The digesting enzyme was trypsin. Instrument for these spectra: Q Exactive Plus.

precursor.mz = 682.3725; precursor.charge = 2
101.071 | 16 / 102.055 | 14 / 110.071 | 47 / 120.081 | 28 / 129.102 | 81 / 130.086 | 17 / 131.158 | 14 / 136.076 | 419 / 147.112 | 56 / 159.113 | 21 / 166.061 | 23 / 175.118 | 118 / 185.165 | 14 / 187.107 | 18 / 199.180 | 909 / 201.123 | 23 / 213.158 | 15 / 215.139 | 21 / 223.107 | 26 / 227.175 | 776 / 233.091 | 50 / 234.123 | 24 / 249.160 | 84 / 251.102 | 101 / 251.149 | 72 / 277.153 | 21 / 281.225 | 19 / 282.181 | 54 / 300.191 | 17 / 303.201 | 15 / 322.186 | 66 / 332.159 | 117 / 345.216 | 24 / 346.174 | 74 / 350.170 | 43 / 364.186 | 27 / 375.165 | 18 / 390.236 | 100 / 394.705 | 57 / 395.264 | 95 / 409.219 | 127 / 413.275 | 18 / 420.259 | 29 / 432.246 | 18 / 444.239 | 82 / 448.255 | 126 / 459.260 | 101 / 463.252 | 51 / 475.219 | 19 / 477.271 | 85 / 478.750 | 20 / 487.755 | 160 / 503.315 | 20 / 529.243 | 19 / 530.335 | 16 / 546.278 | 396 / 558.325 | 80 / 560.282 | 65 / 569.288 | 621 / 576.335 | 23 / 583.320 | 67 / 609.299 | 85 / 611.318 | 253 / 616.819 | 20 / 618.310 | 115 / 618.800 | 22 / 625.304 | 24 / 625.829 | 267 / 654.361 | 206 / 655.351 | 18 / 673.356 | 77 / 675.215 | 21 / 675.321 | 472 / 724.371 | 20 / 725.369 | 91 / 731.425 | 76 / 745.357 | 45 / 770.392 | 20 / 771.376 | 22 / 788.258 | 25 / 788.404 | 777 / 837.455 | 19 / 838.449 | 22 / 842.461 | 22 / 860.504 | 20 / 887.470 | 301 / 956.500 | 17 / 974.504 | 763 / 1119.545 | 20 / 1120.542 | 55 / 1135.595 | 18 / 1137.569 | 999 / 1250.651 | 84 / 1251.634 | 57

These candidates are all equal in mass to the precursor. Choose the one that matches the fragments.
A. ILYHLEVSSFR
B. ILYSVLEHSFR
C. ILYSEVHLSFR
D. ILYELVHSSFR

Answer: B (ILYSVLEHSFR). b and y ions that find a matching peak: 13 for A, 19 for B, 14 for C and 12 for D.

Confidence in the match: 99%
Fragment annotation:
  102.055 immonium E
  110.071 immonium H
  120.081 immonium F
  136.076 immonium Y
  159.113 int. SV-CO
  175.118 y1+
  185.165 int. VL-CO
  187.107 int. SV
  199.180 a2+
  213.158 int. VL
  223.107 int. YS-CO
  227.175 b2+
  233.091 int. YS-H2O
  249.160 int. LY-CO
  251.102 int. YS
  277.153 int. LY
  282.181 int. SVL-H2O
  300.191 int. SVL
  322.186 y2+
  332.159 int. YSV-H2O
  346.174 int. LYS-H2O
  350.170 int. YSV
  364.186 int. LYS
  390.236 b3+
  394.705 y6++
  409.219 y3+
  444.239 y7++
  459.260 b4-H2O+
  463.252 int. LYSV
  477.271 b4+
  478.750 y8-H2O++
  487.755 y8++
  546.278 y4+
  558.325 b5-H2O+
  560.282 y9-H2O++
  569.288 y9++
  576.335 b5+
  616.819 y10-H2O++
  625.829 y10++
  675.321 y5+
  770.392 y6-H2O+
  771.376 y6-NH3+
  788.404 y6+
  887.470 y7+
  956.500 y8-H2O+
  974.504 y8+
  1120.542 y9-NH3+
  1137.569 y9+
  1250.651 y10+